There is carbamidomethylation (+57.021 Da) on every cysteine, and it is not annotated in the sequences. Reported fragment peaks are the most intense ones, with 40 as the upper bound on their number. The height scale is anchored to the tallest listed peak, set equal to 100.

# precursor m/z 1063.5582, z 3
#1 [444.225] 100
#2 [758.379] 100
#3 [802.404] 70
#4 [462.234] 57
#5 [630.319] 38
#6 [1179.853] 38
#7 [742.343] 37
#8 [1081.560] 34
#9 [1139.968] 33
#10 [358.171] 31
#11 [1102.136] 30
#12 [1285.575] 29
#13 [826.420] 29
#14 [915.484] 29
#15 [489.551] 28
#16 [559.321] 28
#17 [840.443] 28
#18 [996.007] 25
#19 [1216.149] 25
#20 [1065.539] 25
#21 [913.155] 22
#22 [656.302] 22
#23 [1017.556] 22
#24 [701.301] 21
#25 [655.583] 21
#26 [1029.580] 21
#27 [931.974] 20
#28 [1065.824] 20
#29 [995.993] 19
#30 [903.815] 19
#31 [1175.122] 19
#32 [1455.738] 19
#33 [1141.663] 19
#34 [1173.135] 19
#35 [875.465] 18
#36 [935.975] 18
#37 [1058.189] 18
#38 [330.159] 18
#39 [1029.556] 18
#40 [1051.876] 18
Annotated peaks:
559.321 → y5
802.404 → y7
915.484 → y8
1141.663 → y10
875.465 → y15 2+
462.234 → b4
630.319 → b6
758.379 → b7
444.225 → b4-H2O
Proposed peptide: FQSVPAQPGQTSPLLQYFGILLDQGQLNK picked at isotope +1 (0.60); FQSVPAQPGQTSPLLQ[+0.9840]YFGILLDQGQLNK (0.15); FQSVPAQPGQ[+0.9840]TSPLLQYFGILLDQGQLNK (0.10)
Organism: Homo sapiens | Observed mass: 3187.653 Da (M+1 peak)

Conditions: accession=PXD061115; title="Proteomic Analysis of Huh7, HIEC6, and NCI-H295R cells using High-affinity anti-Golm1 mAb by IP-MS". Species of origin: Homo sapiens. The sample: strain: NCI-H295R; treatment: control IgG pull-down; extract: immunoprecipitation. The enzyme used for digestion was trypsin. What were the spectra measured on? Bruker Daltonics timsTOF series.